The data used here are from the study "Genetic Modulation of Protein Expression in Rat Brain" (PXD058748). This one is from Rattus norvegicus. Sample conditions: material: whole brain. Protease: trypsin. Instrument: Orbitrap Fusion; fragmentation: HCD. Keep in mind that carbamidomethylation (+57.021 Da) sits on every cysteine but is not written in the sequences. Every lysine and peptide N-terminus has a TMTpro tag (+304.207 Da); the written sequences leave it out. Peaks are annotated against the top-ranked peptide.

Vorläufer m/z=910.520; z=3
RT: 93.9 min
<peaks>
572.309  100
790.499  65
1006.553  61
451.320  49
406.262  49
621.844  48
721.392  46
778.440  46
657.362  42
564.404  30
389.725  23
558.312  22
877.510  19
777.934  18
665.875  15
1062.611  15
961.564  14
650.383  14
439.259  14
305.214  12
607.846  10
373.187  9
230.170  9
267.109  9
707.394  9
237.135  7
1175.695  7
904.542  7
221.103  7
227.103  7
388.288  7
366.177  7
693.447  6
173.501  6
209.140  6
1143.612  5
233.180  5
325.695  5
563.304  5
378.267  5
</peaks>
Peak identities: 209.140 is internal-HV-28, 227.103 is internal-PE, 237.135 is internal-HV, 267.109 is internal-EH, 305.214 is tag ion, 366.177 is internal-VEH, 373.187 is internal-PFQ, 378.267 is a1, 406.262 is b1, 451.320 is y1, 563.304 is b7-18^2+, 564.404 is y2, 572.309 is b7^2+, 621.844 is b8^2+, 650.383 is b3, 657.362 is b9^2+, 693.447 is y3, 721.392 is b10^2+, 777.934 is b11^2+, 778.440 is b4, 790.499 is y4, 877.510 is b5, 904.542 is y5, 961.564 is y6, 1006.553 is b6, 1062.611 is y7, 1143.612 is b7, 1175.695 is y8
Call: TPFQVEHVAQLLTGNPELK
Chance of being right: 0.99
Not ruled out: none
Modified residues: only the fixed ones; Elemental formula: C112[13C]14H203N27[15N]4O35; Theoretical neutral mass: 2728.5409 Da; Intensity explained: 84%; Backbone bonds with an ion: 17 of 18; Precursor neutral mass: 2728.538 Da; Order not shown by the fragments: P2-F3